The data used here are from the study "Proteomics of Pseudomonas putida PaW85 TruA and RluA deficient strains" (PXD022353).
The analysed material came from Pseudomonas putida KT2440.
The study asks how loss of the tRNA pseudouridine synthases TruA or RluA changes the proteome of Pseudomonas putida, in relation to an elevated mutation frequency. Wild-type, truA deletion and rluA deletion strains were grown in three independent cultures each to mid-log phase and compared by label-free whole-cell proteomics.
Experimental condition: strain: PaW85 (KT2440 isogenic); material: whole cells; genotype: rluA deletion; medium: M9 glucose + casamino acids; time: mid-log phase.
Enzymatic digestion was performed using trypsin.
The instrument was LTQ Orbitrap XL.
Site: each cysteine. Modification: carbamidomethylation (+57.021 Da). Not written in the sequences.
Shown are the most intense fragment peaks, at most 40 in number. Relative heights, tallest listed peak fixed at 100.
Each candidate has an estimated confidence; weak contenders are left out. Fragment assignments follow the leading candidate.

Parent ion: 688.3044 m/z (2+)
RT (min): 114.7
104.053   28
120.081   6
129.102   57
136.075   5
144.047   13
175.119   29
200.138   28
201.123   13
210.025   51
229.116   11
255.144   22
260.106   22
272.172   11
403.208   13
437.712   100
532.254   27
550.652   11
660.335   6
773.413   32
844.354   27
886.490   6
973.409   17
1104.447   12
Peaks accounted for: y1 = 175.119 | y2 = 272.172 | y3 = 403.208 | y4 = 532.254 | y7 2+ = 437.712 | b7 = 844.354 | b8 = 973.409 | b9 = 1104.447 | y2-NH3 = 255.144 | imm(M) = 104.053 | imm(F) = 120.081
Possible sequences: {"(-17.03)-QFQDARDEMPR": "almost certain, 99%"}
Modifications: cyclisation to pyroglutamate on the N-terminus
Molecular formula: C57H86N18O20S
Calculated monoisotopic mass: 1374.5986 Da
Intensity explained: 53%
Bond coverage: 5 of 10
Protein's organism: Pseudomonas putida
Measured neutral mass: 1374.594 Da